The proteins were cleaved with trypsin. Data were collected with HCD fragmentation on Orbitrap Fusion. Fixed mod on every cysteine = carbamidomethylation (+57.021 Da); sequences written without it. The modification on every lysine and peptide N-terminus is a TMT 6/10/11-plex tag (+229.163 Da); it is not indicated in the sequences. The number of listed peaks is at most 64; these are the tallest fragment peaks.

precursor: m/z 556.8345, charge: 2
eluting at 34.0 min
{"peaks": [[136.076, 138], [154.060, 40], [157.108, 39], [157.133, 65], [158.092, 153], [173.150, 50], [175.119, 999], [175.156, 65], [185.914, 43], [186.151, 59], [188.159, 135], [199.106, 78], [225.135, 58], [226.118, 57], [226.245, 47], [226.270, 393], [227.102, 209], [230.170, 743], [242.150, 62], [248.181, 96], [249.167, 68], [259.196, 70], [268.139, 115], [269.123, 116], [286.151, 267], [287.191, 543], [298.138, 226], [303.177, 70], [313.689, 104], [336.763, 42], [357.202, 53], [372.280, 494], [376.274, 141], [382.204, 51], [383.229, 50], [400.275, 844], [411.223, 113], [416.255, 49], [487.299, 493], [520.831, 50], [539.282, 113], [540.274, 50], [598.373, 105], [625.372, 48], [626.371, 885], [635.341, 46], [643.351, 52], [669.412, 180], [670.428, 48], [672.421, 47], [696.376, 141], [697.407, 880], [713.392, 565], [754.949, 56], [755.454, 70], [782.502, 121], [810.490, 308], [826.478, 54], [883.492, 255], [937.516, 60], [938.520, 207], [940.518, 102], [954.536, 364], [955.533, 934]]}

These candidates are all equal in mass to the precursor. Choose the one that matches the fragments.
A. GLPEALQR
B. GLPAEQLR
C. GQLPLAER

A (GLPEALQR).

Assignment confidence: 99%
Explained peaks: 175.119 [y1]; 303.177 [y2]; 487.299 [y4]; 713.392 [y6]; 357.202 [y6^2]; 826.478 [y7]; 287.191 [b1]; 400.275 [b2]; 626.371 [b4]; 697.407 [b5]; 810.490 [b6]; 157.108 [y1-18]; 158.092 [y1-17]; 286.151 [y2-17]; 259.196 [a1]; 372.280 [a2]; 598.373 [a4]; 669.412 [a5]; 199.106 [int PE-28]; 227.102 [int PE]; 242.150 [int LQ]; 298.138 [int PEA]; 411.223 [int LPEA]; 539.282 [int PEALQ]; 230.170 [tag ion]